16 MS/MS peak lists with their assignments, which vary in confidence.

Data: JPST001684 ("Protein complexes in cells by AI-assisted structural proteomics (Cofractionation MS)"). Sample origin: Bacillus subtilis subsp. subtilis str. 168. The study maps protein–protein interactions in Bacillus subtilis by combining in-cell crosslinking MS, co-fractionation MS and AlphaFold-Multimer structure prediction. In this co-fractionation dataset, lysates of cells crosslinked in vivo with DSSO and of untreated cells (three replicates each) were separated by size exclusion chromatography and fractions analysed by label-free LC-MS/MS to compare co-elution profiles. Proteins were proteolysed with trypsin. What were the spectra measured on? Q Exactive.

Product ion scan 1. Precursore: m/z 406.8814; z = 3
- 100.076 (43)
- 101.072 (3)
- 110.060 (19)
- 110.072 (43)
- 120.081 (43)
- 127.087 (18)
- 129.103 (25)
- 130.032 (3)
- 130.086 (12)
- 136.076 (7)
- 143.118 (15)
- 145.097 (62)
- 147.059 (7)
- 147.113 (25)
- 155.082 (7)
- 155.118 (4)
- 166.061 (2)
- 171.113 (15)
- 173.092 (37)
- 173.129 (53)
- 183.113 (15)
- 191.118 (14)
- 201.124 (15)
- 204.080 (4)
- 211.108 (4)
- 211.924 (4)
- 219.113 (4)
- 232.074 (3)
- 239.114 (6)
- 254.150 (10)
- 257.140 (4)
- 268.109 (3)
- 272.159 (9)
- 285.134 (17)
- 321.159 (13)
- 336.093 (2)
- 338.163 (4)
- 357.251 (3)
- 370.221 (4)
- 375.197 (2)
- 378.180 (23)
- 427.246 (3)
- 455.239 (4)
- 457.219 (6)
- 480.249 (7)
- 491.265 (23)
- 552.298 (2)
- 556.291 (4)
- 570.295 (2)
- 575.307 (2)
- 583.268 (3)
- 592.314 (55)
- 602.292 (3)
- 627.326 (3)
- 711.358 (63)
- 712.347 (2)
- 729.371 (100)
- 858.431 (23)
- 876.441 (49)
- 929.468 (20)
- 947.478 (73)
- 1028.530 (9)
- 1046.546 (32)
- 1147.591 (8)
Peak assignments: 729.371 y6 | 947.478 y8 | 711.358 y6-H2O | 145.097 a2 | 592.314 y5 | 173.129 int. TV-CO | 876.441 y7 | 110.072 imm. H | 120.081 imm. F | 173.092 b2 | 1046.546 y9 | 147.113 y1 | 129.103 y1-H2O | 858.431 y7-H2O | 378.180 y3 | 491.265 y4 | 929.468 y8-H2O | 285.134 int. FH | 201.124 int. TV | 183.113 int. TV-H2O | 171.113 int. VA | 143.118 int. VA-CO | 191.118 int. AF-CO | 321.159 y2 | 130.086 y1-NH3 | 254.150 b3-H2O | 1028.530 y9-H2O | 272.159 b3 | 1147.591 y10 | 155.082 b2-H2O | 239.114 int. HT | 457.219 int. AFHT | 257.140 int. FH-CO | 455.239 int. VAFH | 219.113 int. AF | 204.080 int. GC[+71.0371]-CO | 627.326 b6 | 232.074 int. GC[+71.0371] | 712.347 y6-NH3
Best hit: ATVAFHTLGC[+71.0371]K
Probability: 90%

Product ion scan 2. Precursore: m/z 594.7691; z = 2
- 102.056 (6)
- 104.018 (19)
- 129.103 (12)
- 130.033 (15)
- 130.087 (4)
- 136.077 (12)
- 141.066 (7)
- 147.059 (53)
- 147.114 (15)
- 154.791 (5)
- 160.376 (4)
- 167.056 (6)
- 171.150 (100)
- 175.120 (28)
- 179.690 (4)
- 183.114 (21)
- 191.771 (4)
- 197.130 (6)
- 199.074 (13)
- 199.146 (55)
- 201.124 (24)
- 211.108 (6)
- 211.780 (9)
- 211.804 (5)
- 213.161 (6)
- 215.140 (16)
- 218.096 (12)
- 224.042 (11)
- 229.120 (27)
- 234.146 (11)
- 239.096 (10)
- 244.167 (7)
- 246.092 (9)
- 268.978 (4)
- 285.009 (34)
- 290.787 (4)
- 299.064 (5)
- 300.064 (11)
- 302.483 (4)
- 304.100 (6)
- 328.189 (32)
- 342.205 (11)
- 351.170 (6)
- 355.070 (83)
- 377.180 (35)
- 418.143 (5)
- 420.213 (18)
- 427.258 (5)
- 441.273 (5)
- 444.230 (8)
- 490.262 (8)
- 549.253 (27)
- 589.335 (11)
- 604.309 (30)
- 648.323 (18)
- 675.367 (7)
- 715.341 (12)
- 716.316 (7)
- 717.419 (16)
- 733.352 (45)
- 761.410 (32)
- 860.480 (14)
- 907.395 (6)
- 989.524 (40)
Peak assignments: 733.352 y6 | 377.180 y3 | 604.309 y5 | 175.120 y1 | 183.114 a2 | 715.341 y6-H2O | 490.262 y4 | 716.316 y6-NH3 | 211.108 b2 | 907.395 y7 | 102.056 imm. E
Best hit: [-17.0265]-QVAC[+71.0371]ENISDR
Probability: 90%

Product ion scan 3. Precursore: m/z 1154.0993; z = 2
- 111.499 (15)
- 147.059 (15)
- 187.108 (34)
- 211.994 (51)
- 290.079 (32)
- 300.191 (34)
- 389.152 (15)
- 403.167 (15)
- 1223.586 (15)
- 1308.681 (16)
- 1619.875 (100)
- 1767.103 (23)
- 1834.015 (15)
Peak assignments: 1619.875 y14 | 300.191 b3 | 187.108 b2 | 290.079 int. C[+71.0371]D | 1308.681 y11 | 403.167 int. IC[+71.0371]D
Best hit: SVIC[+71.0371]DVPTLSDVYTINEVLR
Probability: 60%

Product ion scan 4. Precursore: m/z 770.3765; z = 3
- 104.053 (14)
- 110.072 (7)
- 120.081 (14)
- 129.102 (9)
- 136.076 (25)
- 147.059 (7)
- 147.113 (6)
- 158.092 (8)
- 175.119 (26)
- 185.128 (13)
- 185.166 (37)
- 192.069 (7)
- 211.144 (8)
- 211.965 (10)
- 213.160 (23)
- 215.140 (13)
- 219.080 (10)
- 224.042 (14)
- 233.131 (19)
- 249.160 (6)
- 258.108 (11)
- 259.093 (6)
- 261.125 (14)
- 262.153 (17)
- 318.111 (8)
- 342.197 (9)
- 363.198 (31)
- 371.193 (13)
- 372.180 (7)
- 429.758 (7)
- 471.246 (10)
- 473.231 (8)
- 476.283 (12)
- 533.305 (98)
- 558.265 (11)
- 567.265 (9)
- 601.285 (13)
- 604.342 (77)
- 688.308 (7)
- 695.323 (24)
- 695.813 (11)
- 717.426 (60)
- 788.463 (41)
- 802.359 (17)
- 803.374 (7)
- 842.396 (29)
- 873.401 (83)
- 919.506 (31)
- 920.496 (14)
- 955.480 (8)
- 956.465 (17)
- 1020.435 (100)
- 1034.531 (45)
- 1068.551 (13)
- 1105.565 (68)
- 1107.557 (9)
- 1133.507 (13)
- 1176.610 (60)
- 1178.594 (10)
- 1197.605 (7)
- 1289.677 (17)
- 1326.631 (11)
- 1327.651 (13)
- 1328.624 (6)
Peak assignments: 1020.435 b10 | 533.305 y5 | 873.401 b9 | 604.342 y6 | 1105.565 y11 | 717.426 y7 | 1176.610 y12 | 1034.531 y10 | 788.463 y8 | 363.198 y3 | 919.506 y9 | 175.119 y1 | 233.131 int. M(+15.99)I-CO | 802.359 b8 | 262.153 y2 | 1289.677 y13 | 104.053 imm. M | 261.125 int. M(+15.99)I | 371.193 int. IAAD | 601.285 b6 | 1133.507 b11 | 215.140 int. IT | 185.128 int. IA | 476.283 y4 | 1326.631 b14-CH4SO | 695.813 b14++ | 558.265 b11-H2O++ | 258.108 int. AAD | 219.080 int. AM(+15.99) | 567.265 b11++ | 318.111 int. ADM | 158.092 y1-NH3 | 473.231 b4
Best hit: RNAMGASNAM(+15.99)IAADMALAGITSR
Probability: 99%

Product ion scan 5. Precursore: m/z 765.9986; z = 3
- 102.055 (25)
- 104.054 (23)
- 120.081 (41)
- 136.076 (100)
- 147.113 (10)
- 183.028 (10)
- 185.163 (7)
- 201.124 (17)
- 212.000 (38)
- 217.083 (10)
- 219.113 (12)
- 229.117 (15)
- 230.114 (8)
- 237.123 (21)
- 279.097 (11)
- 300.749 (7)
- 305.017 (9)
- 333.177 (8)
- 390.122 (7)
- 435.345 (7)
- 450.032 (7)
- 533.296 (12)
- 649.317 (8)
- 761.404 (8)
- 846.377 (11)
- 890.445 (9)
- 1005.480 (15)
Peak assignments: 136.076 imm. Y | 120.081 imm. F | 102.055 imm. E | 104.054 imm. M | 201.124 int. LS | 1005.480 y9 | 229.117 int. LD | 533.296 y5 | 219.113 b2 | 279.097 int. YD | 147.113 y1 | 890.445 y8 | 761.404 y7 | 333.177 y3
Best hit: FALM(+15.99)NMDGMTYDELDLSGEK
Probability: 35%
Alternatives: FALMNMDGM(+15.99)TYDELDLSGEK (30%); FALMNM(+15.99)DGMTYDELDLSGEK (25%)
The doubt is over which residue is modified.

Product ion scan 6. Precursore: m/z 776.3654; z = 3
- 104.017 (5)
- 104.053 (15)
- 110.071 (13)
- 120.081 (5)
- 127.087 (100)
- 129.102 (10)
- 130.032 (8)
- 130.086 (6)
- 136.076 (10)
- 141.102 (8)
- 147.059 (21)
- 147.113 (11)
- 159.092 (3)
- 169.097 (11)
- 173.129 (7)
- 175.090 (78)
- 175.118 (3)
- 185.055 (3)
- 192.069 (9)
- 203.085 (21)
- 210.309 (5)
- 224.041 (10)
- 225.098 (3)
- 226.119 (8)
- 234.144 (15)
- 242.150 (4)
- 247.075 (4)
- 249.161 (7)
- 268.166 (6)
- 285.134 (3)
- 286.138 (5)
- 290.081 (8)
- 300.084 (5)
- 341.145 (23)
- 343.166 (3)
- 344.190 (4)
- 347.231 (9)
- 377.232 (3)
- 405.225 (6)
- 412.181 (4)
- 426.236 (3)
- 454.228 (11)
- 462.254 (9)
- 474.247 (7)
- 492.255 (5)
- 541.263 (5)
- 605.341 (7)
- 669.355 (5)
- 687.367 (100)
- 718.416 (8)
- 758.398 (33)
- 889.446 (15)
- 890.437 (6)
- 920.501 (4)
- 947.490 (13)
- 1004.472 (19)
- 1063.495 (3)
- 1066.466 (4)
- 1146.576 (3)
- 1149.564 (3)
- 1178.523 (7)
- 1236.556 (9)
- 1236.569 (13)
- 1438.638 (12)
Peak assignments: 687.367 y6 | 175.090 a2 | 758.398 y7 | 341.145 int. PQD | 203.085 b2 | 1004.472 y9 | 889.446 y8 | 234.144 y2 | 104.053 imm. M | 110.071 imm. H | 1438.638 b13 | 454.228 int. PQDL | 147.113 y1 | 169.097 int. PA | 129.102 y1-H2O | 347.231 y3 | 462.254 y4 | 290.081 int. DC[+71.0371] | 141.102 int. PA-CO | 226.119 int. PQ | 605.341 int. PAVHSL | 1178.523 y10 | 405.225 int. PAVH | 130.086 y1-NH3 | 268.166 int. PAV | 669.355 y6-H2O | 541.263 int. PQDLS | 492.255 int. PAVHS | 920.501 b9 | 344.190 y6++ | 412.181 int. APQD | 247.075 int. DM | 1149.564 b11 | 225.098 int. HS
Best hit: AMPAVHSLLNDC[+71.0371]DMAPQDLSK
Probability: 90%

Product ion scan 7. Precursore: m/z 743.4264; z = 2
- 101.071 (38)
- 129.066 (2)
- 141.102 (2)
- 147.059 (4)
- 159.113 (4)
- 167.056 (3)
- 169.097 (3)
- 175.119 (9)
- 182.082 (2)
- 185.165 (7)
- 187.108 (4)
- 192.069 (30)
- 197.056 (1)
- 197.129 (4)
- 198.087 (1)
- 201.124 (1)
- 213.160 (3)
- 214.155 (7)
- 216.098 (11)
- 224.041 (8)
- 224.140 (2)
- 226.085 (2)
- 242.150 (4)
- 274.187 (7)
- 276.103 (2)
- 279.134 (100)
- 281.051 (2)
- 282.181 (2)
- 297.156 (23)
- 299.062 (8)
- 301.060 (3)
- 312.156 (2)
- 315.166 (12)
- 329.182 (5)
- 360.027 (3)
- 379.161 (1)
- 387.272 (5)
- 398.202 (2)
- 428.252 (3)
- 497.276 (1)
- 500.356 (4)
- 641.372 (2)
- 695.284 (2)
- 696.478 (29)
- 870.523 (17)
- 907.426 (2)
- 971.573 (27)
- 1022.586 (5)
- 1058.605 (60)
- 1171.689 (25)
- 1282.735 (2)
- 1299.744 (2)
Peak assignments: 1058.605 y9 | 101.071 imm. Q | 696.478 y6 | 971.573 y8 | 1171.689 y10 | 297.156 b3-H2O | 870.523 y7 | 315.166 b3 | 216.098 int. SQ | 175.119 y1 | 185.165 int. VL-CO | 214.155 int. QL-CO | 274.187 y2 | 387.272 y3 | 329.182 int. SQL | 197.129 int. PV | 242.150 int. QL | 500.356 y4 | 159.113 a2 | 187.108 b2 | 169.097 b2-H2O | 428.252 b4 | 213.160 int. VL | 641.372 y11-H2O++ | 1299.744 y11 | 276.103 int. TC[+71.0371] | 198.087 int. SQ-H2O | 201.124 int. LS | 497.276 b5-H2O
Best hit: VSQLSTC[+71.0371]PVLIVR
Probability: 90%

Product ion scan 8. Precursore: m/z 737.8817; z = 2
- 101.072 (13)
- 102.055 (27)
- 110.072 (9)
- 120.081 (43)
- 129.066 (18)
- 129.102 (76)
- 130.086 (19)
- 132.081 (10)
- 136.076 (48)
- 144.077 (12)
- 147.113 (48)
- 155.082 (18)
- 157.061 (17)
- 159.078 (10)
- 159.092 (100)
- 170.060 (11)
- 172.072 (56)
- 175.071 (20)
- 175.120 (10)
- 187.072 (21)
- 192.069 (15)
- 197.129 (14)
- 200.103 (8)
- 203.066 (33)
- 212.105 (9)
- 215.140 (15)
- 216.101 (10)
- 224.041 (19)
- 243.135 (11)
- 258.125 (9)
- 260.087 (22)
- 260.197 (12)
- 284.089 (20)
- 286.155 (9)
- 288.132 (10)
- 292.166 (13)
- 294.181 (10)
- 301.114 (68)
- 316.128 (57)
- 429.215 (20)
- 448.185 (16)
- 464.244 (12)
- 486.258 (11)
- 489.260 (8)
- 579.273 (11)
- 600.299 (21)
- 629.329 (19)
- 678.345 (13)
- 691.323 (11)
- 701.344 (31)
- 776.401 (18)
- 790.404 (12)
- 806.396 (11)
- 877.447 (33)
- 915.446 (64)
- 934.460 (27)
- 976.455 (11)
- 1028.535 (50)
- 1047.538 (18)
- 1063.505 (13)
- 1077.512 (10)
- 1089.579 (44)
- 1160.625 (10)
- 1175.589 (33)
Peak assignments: none
Best hit: not identified

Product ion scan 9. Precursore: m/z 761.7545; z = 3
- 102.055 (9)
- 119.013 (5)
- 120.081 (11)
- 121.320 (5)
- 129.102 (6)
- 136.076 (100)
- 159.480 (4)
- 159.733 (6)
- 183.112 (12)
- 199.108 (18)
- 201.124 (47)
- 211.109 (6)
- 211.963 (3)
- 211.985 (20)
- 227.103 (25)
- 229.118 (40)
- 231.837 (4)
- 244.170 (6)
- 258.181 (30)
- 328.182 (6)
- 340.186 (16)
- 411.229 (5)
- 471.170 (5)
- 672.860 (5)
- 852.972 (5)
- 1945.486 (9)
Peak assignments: none
Best hit: no reliable match

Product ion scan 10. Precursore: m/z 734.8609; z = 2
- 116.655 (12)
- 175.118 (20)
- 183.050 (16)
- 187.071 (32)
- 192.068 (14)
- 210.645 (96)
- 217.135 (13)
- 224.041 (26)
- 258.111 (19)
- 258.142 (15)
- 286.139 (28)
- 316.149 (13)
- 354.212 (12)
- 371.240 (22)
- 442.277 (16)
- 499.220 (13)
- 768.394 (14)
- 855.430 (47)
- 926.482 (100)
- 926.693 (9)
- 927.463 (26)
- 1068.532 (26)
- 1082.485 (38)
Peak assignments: none
Best hit: none found

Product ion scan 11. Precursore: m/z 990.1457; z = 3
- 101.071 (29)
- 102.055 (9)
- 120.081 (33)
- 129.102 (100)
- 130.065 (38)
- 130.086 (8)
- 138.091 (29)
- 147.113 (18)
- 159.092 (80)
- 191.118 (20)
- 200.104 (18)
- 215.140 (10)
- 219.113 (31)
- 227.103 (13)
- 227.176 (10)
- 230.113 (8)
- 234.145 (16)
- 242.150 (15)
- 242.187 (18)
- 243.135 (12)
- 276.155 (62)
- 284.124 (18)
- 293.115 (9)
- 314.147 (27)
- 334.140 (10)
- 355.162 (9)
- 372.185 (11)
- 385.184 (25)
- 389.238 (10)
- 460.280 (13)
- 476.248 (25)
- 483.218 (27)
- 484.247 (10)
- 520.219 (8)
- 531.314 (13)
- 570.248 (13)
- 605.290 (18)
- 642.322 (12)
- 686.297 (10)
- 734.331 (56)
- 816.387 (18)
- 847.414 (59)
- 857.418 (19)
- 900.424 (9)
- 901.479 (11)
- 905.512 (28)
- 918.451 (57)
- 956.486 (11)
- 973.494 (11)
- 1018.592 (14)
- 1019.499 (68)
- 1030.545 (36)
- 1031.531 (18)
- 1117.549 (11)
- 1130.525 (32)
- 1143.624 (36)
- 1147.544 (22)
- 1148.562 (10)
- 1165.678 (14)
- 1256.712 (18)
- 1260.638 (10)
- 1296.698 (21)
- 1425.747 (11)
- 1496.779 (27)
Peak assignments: 129.102 y1-H2O | 159.092 imm. W | 1019.499 y9 | 847.414 y7 | 918.451 y8 | 734.331 y6 | 120.081 imm. F | 1130.525 y10-NH3 | 219.113 b2 | 101.071 imm. Q | 476.248 y4 | 1147.544 y10 | 191.118 a2 | 857.418 b9-NH3 | 605.290 y5 | 147.113 y1 | 234.145 y2 | 242.150 int. IQ | 243.135 int. EI | 1117.549 y20-NH3++ | 956.486 b10-NH3 | 372.185 int. NTGV | 973.494 b10 | 1260.638 y11 | 215.140 int. EI-CO | 334.140 int. FGE | 102.055 imm. E | 520.219 int. FGEW | 230.113 y4-NH3++ | 130.086 y1-NH3
Best hit: AFINGNTGVVFGEWSEIQTAIEENQSK
Probability: 90%

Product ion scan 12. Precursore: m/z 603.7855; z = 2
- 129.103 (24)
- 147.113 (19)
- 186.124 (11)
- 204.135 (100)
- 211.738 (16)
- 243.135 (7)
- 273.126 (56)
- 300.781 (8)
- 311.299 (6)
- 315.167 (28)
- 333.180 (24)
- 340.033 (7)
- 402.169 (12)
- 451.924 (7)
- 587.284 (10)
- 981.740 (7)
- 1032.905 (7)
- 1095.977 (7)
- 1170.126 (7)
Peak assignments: none
Best hit: unidentified

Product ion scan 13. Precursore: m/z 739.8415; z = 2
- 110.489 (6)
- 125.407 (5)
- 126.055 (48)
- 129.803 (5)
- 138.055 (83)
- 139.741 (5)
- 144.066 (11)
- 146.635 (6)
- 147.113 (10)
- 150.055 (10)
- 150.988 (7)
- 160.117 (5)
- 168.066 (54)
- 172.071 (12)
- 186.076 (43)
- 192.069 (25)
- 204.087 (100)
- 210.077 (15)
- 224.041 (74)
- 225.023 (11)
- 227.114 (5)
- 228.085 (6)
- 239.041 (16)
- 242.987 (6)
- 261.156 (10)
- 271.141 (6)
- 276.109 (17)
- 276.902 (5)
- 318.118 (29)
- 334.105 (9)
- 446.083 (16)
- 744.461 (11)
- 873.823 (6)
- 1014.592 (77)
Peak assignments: none
Best hit: unassigned

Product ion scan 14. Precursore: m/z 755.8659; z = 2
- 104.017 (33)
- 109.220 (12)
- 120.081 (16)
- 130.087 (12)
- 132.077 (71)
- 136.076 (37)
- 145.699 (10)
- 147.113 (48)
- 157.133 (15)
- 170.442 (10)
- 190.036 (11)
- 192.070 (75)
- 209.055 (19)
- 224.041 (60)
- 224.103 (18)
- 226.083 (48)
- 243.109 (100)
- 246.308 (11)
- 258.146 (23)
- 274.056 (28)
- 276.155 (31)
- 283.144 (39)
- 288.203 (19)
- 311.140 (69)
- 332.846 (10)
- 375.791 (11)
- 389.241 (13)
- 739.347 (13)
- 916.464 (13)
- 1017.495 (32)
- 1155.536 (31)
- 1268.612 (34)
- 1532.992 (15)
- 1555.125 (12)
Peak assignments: 243.109 b2 | 147.113 y1 | 226.083 b2-NH3 | 136.076 imm. Y | 1268.612 y10 | 276.155 y2 | 1155.536 y9 | 258.146 y2-H2O | 389.241 y3 | 130.087 y1-NH3
Best hit: NQLDNC[+71.0371]LSYIEK
Probability: 85%

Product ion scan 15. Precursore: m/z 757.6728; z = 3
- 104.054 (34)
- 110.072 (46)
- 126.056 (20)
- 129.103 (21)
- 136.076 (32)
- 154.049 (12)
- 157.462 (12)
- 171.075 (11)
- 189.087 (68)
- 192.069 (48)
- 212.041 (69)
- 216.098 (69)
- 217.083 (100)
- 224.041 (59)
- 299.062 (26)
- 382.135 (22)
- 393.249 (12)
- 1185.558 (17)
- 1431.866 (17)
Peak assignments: none
Best hit: no reliable match

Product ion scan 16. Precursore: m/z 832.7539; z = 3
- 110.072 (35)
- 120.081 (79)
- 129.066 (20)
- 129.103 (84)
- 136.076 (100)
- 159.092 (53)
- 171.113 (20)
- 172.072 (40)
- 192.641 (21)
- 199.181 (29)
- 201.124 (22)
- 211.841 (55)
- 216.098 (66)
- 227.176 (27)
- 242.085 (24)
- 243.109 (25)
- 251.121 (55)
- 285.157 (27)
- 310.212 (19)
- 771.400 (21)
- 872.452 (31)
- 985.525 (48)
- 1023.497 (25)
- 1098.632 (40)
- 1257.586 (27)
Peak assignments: 129.103 y1-H2O | 120.081 imm. F | 216.098 b2 | 159.092 imm. W | 985.525 y8 | 1098.632 y9 | 872.452 y7 | 771.400 y6
Best hit: TNGDWINQNQNLLITFSDFKK
Probability: 90%